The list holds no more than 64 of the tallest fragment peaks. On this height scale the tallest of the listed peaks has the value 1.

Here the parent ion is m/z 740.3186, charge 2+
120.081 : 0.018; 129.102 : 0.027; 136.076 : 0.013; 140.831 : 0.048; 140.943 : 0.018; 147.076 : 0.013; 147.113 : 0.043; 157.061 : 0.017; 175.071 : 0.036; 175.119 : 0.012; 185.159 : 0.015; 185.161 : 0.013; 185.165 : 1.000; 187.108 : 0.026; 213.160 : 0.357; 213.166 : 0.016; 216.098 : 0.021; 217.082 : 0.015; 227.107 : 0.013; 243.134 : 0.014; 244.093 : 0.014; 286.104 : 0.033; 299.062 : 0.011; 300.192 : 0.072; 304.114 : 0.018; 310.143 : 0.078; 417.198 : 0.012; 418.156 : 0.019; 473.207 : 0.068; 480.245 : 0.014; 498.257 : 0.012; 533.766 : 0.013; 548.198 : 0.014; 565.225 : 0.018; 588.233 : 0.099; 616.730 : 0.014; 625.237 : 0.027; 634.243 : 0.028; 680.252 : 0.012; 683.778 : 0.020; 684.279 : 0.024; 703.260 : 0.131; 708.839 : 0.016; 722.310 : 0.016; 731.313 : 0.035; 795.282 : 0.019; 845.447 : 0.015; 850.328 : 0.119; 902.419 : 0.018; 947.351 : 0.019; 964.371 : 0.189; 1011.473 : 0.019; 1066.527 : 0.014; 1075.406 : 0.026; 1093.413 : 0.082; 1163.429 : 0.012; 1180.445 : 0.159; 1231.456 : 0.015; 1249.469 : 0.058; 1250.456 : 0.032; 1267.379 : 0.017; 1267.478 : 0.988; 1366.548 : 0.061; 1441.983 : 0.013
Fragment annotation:
m/z 120.081: imm(F)
m/z 129.102: y1-H2O
m/z 136.076: imm(Y)
m/z 147.076: SS-CO internal
m/z 147.113: y1
m/z 157.061: SS-H2O internal
m/z 175.071: SS internal
m/z 185.165: a2
m/z 187.108: VS internal
m/z 213.160: b2
m/z 216.098: EN-CO internal
m/z 217.082: SE internal
m/z 244.093: EN internal
m/z 286.104: SSE-H2O internal
m/z 300.192: b3
m/z 304.114: SSE internal
m/z 310.143: y2
m/z 418.156: SSEN internal
m/z 473.207: y3
m/z 498.257: b5-H2O
m/z 588.233: y4
m/z 625.237: y10-H2O++
m/z 634.243: y10++
m/z 683.778: y11++
m/z 684.279: y11++ isotope
m/z 703.260: y5
m/z 731.313: p-H2O++
m/z 850.328: y6
m/z 947.351: y7-NH3
m/z 964.371: y7
m/z 1075.406: y8-H2O
m/z 1093.413: y8
m/z 1163.429: y9-NH3
m/z 1180.445: y9
m/z 1249.469: y10-H2O
m/z 1250.456: y10-NH3
m/z 1267.478: y10
m/z 1366.548: y11
Match: LVSSENFDDYM[Dioxidation]K, 90%
Monoisotopic mass: 1478.6235 Da
Error: -0.6 ppm
Intensity explained: 91%
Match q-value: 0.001
Observed mass: 1478.623 Da
Order not fixed by the main ion series: none

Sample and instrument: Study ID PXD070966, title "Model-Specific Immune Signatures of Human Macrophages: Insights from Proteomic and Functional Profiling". Sampled organism(s): Homo sapiens. Enzymatic digestion was performed using trypsin. MS/MS on Orbitrap Exploris 480, fragmentation by HCD.